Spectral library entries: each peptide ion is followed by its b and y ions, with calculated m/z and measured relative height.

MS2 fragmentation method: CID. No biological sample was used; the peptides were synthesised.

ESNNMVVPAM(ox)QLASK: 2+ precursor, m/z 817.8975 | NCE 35
234.145 1 y2
305.182 1 y3
331.125 1 b3
418.266 1 y4
431.229 1 y8²⁺
445.168 1 b4
480.763 1 y9²⁺
530.297 1 y10²⁺
546.325 2 y5
576.208 5 b5
652.839 1 y12²⁺
675.277 9 b6
693.360 1 y6
709.860 1 y13²⁺
753.376 1 y14²⁺
764.397 1 y7
774.345 19 b7
861.450 100 y8
871.398 1 b8
942.435 1 b9
960.518 45 y9
1059.587 19 y10
1089.470 1 b10
1190.627 2 y11
1217.529 1 b11
1304.670 1 y12
1330.613 1 b12
1401.650 1 b13
1418.713 1 y13
1488.682 1 b14

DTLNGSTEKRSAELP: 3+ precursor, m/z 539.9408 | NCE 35
217.082 7 b2
229.155 3 y2
330.166 1 b3
358.197 1 y3
400.735 2 y7²⁺
429.234 1 y4
444.209 3 b4
465.256 2 y8²⁺
473.727 5 b9²⁺
515.780 13 y9²⁺
516.266 13 y5
551.778 1 b10²⁺
559.296 2 y10²⁺
587.807 10 y11²⁺
588.262 8 b6
595.294 2 b11²⁺
644.828 27 y12²⁺
672.367 3 y6
689.310 2 b7
695.334 11 b13²⁺
701.370 85 y13²⁺
751.876 100 b14²⁺
751.894 100 y14²⁺
800.462 1 y7
818.353 1 b8
929.505 1 y8
946.448 1 b9
1030.553 1 y9
1102.549 1 b10
1117.585 1 y10
1174.606 1 y11
1260.618 1 b12
1288.649 1 y12

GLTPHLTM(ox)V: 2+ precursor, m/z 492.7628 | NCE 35
171.113 16 b2
253.640 1 b5²⁺
265.122 22 y2
272.160 41 b3
308.660 1 y5²⁺
310.182 1 b6²⁺
357.186 2 y6²⁺
360.706 1 b7²⁺
366.169 15 y3
369.213 1 b4
407.710 100 y7²⁺
434.223 88 b8²⁺
464.252 2 y8²⁺
479.253 4 y4
506.272 3 b5
616.312 6 y5
619.356 9 b6
713.365 97 y6
720.404 22 b7
814.413 87 y7
867.439 24 b8
927.497 1 y8

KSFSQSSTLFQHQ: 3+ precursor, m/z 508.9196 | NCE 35
147.076 12 y1
182.105 1 b3²⁺
216.134 1 b2
280.135 12 y4²⁺
284.135 15 y2
289.650 2 b5²⁺
333.166 2 b6²⁺
336.677 10 y5²⁺
363.203 4 b3
387.201 12 y6²⁺
412.194 23 y3
427.206 14 b8²⁺
450.235 14 b4
474.233 7 y8²⁺
483.748 44 b9²⁺
538.262 4 y9²⁺
557.282 17 b10²⁺
559.262 100 y4
578.293 4 b5
581.778 2 y10²⁺
621.312 21 b11²⁺
655.312 3 y11²⁺
665.325 4 b6
672.346 20 y5
689.841 71 b12²⁺
698.828 17 y12²⁺
752.357 5 b7
773.394 21 y6
853.405 14 b8
860.426 1 y7
947.458 1 y8
966.489 6 b9
1113.557 1 b10
1241.616 1 b11

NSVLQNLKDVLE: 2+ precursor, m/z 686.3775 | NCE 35
202.082 1 b2
261.145 24 y2
301.151 11 b3
360.213 1 y3
414.235 6 b4
449.261 1 b8²⁺
475.240 2 y4
479.764 1 y8²⁺
506.775 17 b9²⁺
536.306 1 y9²⁺
542.293 83 b5
556.309 90 b10²⁺
585.840 3 y10²⁺
603.335 18 y5
612.851 100 b11²⁺
629.356 2 y11²⁺
656.336 4 b6
716.419 4 y6
769.420 13 b7
830.462 11 y7
897.515 6 b8
958.520 11 y8
1012.542 12 b9
1071.604 16 y9
1111.611 89 b10
1170.673 3 y10
1224.695 12 b11
1257.705 1 y11